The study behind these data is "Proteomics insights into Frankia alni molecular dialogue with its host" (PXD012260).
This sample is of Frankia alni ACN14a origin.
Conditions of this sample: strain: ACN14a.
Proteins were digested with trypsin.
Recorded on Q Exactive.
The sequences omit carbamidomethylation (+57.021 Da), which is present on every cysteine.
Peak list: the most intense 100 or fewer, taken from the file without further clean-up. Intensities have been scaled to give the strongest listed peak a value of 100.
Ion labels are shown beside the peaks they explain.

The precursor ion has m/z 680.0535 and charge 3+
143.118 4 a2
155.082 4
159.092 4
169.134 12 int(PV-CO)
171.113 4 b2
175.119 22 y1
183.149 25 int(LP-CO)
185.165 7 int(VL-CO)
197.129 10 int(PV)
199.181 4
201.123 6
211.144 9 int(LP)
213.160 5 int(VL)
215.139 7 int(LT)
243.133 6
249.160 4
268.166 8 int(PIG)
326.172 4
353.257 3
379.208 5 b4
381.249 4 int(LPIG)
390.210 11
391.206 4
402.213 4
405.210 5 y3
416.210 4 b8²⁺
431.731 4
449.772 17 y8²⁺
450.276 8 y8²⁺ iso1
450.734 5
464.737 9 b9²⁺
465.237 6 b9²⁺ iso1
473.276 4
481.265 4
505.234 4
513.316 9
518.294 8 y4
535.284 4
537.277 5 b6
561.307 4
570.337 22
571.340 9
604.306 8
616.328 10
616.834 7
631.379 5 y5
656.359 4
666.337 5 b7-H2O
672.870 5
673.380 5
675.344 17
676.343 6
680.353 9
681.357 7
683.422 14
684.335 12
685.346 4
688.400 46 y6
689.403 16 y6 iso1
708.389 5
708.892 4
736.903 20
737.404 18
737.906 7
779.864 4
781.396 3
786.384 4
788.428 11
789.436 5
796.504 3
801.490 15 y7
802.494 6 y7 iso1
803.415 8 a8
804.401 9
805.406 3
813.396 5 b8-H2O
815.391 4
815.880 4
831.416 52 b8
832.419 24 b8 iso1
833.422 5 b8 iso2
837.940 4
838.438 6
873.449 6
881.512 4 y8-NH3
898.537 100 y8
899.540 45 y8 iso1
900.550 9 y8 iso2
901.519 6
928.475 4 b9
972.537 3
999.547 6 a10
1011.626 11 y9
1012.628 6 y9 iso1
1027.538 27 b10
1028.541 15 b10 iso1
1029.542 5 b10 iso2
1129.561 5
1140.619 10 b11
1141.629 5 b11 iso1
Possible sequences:
  AVAHGTFFPVLPIGLLTER (confidence 99%)
Elemental formula: C97H152N24O24 | Calculated mass: 2037.1411 Da | Precursor error: -1.2 ppm | Intensity explained: 63% | Source protein: Elongation factor G (FRAAL2131, Q0RNV6) | Protein positions: 234-252 | Protein's organism: Frankia alni | Observed mass: 2037.139 Da | Residues the ladder does not order: A1-V2, A3-H4, G5-T6, T17-E18